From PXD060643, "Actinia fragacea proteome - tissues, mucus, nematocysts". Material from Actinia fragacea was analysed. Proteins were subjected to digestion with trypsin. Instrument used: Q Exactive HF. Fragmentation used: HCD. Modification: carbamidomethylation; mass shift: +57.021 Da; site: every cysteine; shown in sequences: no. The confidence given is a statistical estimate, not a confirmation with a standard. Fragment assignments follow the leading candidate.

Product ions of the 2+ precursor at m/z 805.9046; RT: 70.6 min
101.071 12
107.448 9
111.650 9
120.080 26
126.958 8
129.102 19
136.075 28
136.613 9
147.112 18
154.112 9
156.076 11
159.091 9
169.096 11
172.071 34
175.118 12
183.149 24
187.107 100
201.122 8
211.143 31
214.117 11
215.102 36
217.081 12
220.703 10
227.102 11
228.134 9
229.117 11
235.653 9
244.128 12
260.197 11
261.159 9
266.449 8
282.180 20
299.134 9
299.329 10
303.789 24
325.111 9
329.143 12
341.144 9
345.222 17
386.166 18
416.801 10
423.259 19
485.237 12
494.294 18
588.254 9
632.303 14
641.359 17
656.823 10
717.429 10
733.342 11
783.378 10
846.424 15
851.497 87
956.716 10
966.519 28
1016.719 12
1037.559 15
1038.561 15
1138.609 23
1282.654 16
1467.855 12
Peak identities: 120.080 is imm(F), 129.102 is y1-H2O+, 136.075 is imm(Y), 147.112 is y1+, 172.071 is internal-NG, 183.149 is internal-PL-CO, 187.107 is a2+, 211.143 is internal-PL, 214.117 is internal-VN, 215.102 is b2+, 260.197 is y2+, 261.159 is internal-LF, 329.143 is b3+, 386.166 is b4+, 423.259 is y3+, 494.294 is y4+, 641.359 is y5+, 851.497 is y7+, 966.519 is y8+, 1037.559 is y9+, 1038.561 is y9+ isotope, 1138.609 is y10+, 1282.654 is y12+
Top candidate: DVNGSTADPLFAYLK, very strong
PTMs: none; Elemental formula: C73H111N17O24; Calculated monoisotopic mass: 1609.7988 Da; Share of listed intensity explained: 59%; Bond coverage: 12 of 14; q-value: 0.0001; Protein match: Glutathione peroxidase (LOC116294569, A0A6P8HZM0); Peptide ends: one end was not made by the enzyme; Order not shown by the fragments: D1-V2, P9-L10